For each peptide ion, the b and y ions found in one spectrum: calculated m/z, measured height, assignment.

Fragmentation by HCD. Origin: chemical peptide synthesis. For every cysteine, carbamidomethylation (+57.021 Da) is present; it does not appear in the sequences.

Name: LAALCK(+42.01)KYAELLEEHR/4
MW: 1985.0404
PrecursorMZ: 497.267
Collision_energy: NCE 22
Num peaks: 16
185.128 160 b2
256.166 20 b3
342.177 30 y5^2
398.719 10 y6^2
441.220 30 y3
539.940 70 y12^3
570.263 90 y4
577.635 130 y13^3
595.816 40 b10^2
601.314 999 y14^3
624.993 539 y15^3
652.358 40 b11^2
683.347 40 y5
729.391 20 y11^2
809.406 50 y12^2
865.948 10 y13^2

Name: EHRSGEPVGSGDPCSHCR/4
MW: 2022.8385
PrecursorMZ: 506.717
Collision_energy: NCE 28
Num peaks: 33
175.119 20 y1
267.109 20 b2
284.135 20 b5^2
335.150 50 y2
348.657 110 b6^2
359.140 10 y9^3
360.139 20 y5^2
365.172 30 b11^3
397.183 320 b7^2
408.666 999 y6^2
443.521 260 y12^3
446.717 120 b8^2
466.179 20 y7^2
472.209 50 y3
475.228 40 b9^2
494.690 100 y8^2
518.744 20 b10^2
538.206 120 y9^2
559.241 140 y4
566.717 989 y10^2
586.586 30 y16^3
604.768 140 b12^2
616.251 170 y11^2
617.250 30 b17^3
632.273 10 y17^3
664.777 160 y12^2
696.306 350 b6
719.271 70 y5
793.359 10 b7
816.324 180 y6
892.427 40 b8
988.372 10 y8
1132.426 10 y10

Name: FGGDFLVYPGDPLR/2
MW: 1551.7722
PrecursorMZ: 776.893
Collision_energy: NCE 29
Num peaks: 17
175.119 60 y1
205.097 50 b2
262.119 30 b3
377.146 270 b4
385.256 639 y3
524.214 100 b5
557.304 60 y5
637.298 150 b6
654.357 869 y6
736.366 100 b7
817.420 999 y7
899.430 60 b8
916.489 629 y8
1029.573 270 y9
1176.641 90 y10
1291.668 10 y11
1348.690 10 y12

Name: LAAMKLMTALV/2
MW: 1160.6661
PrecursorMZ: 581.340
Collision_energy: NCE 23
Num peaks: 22
118.086 130 y1
185.128 280 b2
231.170 260 y2
256.166 80 b3
302.207 20 y3
387.206 60 b4
403.255 50 y4
430.740 40 b8^2
466.259 250 b9^2
489.280 20 y9^2
515.301 30 b5
522.801 230 b10^2
628.385 50 b6
647.380 20 y6
759.426 120 b7
775.475 80 y7
860.473 230 b8
906.515 100 y8
931.510 999 b9
977.552 340 y9
1044.594 270 b10
1048.589 80 y10

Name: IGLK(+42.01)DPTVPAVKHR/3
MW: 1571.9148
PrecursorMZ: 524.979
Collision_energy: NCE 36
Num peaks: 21
171.113 80 b2
175.119 120 y1
270.174 20 y4^2
284.197 30 b3
305.693 30 y5^2
312.178 70 y2
354.219 370 y6^2
403.753 20 y7^2
440.273 100 y3
454.302 70 b4
502.804 100 y9^2
539.341 140 y4
569.329 200 b5
610.378 160 y5
645.370 20 y11^2
707.431 999 y6
767.430 80 b7
806.500 70 y7
907.547 30 y8
1004.600 180 y9
1119.627 20 y10

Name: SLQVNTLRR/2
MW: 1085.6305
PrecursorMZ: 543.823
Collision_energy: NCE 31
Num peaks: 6
175.119 999 y1
201.123 333 b2
329.182 500 b3
443.764 333 y7^2
758.463 166 y6
912.526 500 b8

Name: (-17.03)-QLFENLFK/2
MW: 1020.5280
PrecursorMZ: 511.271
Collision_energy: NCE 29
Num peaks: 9
147.113 689 y1
294.181 500 y2
372.192 350 b3
399.213 569 y6^2
407.265 290 y3
521.308 849 y4
650.351 999 y5
728.361 350 b6
797.419 500 y6

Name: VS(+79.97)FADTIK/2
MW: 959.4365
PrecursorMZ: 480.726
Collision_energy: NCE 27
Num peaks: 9
147.113 819 y1
260.197 230 y2
267.074 330 b2
347.692 80 y6^2
361.245 380 y3
476.271 310 y4
547.309 999 y5
694.377 819 y6
861.375 649 y7

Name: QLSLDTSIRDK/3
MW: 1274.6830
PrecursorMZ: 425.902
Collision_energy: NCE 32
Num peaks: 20
147.113 280 y1
242.150 60 b2
262.140 60 y2
266.166 40 y4^2
309.682 220 y5^2
329.182 50 b3
360.206 539 y6^2
417.719 629 y7^2
418.241 370 y3
474.261 230 y8^2
507.783 30 b9^2
517.777 420 y9^2
531.325 480 y4
565.296 100 b10^2
574.320 20 y10^2
618.357 999 y5
719.405 639 y6
834.432 909 y7
947.516 50 y8
1034.548 20 y9

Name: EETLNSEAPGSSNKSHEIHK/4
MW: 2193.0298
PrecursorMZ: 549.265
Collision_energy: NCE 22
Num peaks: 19
147.113 10 y1
259.092 40 b2
440.893 779 y12^3
464.572 140 y13^3
507.587 30 y14^3
536.597 350 y15^3
574.612 599 y16^3
583.799 20 y10^2
587.267 30 b5
612.310 220 y11^2
645.989 200 y18^3
660.836 999 y12^2
674.299 30 b6
683.315 10 b19^3
696.355 220 y13^2
760.876 60 y14^2
803.342 100 b7
861.414 40 y16^2
874.379 40 b8

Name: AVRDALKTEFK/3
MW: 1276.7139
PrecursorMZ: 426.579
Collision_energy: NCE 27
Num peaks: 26
147.113 260 y1
171.113 30 b2
221.624 20 b4^2
257.143 30 b5^2
262.639 30 y4^2
294.181 689 y2
313.685 10 b6^2
326.687 160 y5^2
327.214 30 b3
377.732 40 b7^2
383.229 40 y6^2
418.747 320 y7^2
423.224 80 y3
428.256 160 b8^2
442.241 490 b4
476.261 10 y8^2
492.777 380 b9^2
513.278 559 b5
524.271 729 y4
554.311 70 y9^2
566.311 130 b10^2
603.846 60 y10^2
626.362 999 b6
652.366 360 y5
754.457 210 b7
765.451 30 y6

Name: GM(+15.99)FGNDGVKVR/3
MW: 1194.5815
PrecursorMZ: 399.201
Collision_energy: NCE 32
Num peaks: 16
175.119 440 y1
201.645 90 y3^2
205.064 290 b2
251.179 50 y4^2
274.187 440 y2
279.690 410 y5^2
337.203 150 y6^2
394.225 210 y7^2
402.282 999 y3
422.735 679 y8^2
496.270 360 y9^2
501.351 160 y4
558.372 679 y5
673.399 380 y6
787.442 220 y7
844.464 330 y8